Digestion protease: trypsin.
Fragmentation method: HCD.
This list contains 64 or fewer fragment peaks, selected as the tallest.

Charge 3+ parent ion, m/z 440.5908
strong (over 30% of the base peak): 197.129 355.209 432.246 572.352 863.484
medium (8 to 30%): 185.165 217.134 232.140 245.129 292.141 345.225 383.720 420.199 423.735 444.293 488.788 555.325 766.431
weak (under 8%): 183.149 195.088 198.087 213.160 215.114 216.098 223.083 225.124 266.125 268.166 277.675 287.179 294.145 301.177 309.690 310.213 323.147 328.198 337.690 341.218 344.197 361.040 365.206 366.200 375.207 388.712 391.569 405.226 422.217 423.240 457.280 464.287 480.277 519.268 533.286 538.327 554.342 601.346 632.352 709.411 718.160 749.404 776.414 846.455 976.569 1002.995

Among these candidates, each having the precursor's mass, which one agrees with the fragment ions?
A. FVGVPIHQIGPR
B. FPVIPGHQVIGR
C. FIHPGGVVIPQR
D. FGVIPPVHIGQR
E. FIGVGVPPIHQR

B, that is, FPVIPGHQVIGR. The b and y ion matches total 0 for A, 16 for B, 0 for C, 2 for D and 0 for E.

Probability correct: 0.99
Peaks accounted for:
185.165 → int(VI-CO)
195.088 → int(GH)
197.129 → int(PV)
213.160 → int(VI)
215.114 → y2-NH3
217.134 → a2
232.140 → y2
245.129 → b2
266.125 → int(HQ)
268.166 → int(IPG)
292.141 → int(PGH)
310.213 → int(PVI)
323.147 → int(GHQ)
328.198 → y3-NH3
341.218 → int(QVI)
344.197 → b3
345.225 → y3
355.209 → y6²⁺
375.207 → y7-NH3²⁺
383.720 → y7²⁺
391.569 → y11³⁺
405.226 → int(IPGH)
420.199 → int(PGHQ)
422.217 → int(GHQV)
423.735 → y8-NH3²⁺
432.246 → y8²⁺
444.293 → y4
457.280 → b4
464.287 → int(PVIPG)
480.277 → y9-NH3²⁺
488.788 → y9²⁺
519.268 → int(PGHQV)
538.327 → y10²⁺
555.325 → y5-NH3
572.352 → y5
601.346 → int(PVIPGH)
632.352 → int(PGHQVI)
709.411 → y6
749.404 → y7-NH3
766.431 → y7
846.455 → y8-NH3
863.484 → y8
976.569 → y9